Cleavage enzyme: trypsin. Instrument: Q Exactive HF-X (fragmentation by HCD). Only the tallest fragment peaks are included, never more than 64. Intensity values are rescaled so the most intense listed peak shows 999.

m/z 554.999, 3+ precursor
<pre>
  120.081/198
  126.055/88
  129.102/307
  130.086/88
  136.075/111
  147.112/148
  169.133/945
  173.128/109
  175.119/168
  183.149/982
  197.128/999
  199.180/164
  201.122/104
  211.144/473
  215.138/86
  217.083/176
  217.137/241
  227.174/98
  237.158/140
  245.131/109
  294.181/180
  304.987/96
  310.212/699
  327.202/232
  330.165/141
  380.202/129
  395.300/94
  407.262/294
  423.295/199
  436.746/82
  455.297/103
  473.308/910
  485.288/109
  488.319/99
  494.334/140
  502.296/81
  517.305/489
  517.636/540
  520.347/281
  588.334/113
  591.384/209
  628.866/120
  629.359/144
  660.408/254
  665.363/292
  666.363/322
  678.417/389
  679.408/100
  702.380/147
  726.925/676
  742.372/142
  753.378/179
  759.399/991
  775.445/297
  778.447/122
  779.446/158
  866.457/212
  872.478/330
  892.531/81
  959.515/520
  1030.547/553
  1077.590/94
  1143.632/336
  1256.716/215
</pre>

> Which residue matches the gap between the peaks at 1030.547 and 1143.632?
The spacing comes out at 113.085. That corresponds to leucine or isoleucine (L/I), residue mass 113.084.

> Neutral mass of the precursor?
By the relation M = (m/z − 1.00728) × 3, M is 1661.975 Da.

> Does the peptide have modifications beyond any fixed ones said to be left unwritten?
No modification to report.

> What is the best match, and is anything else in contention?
{"LPPVILASLGNDPTKK": "99%"}

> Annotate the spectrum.
y1 (147.112), y4 (473.308), y4 2+ (237.158), y5 (588.334), y6 (702.380), y7 (759.399), y7 2+ (380.202), y8 (872.478), y8 2+ (436.746), y9 (959.515), y10 (1030.547), y11 (1143.632), y12 (1256.716), y12 2+ (628.866), y14 2+ (726.925), y15 2+ (775.445), y15 3+ (517.305), b2 (211.144), b4 (407.262), b5 (520.347), y1-H2O (129.102), y1-NH3 (130.086), y4-H2O (455.297), y7-NH3 (742.372), a2 (183.149), int. PV-CO (169.133), int. SL-CO (173.128), int. PV (197.128), int. IL-CO (199.180), int. SL (201.122), int. IL (227.174), int. PPV (294.181), int. PVI (310.212), int. PTK (327.202), int. PVIL (423.295), int. PVILA (494.334), int. PPVILA (591.384), y15 3+ isotope (517.636)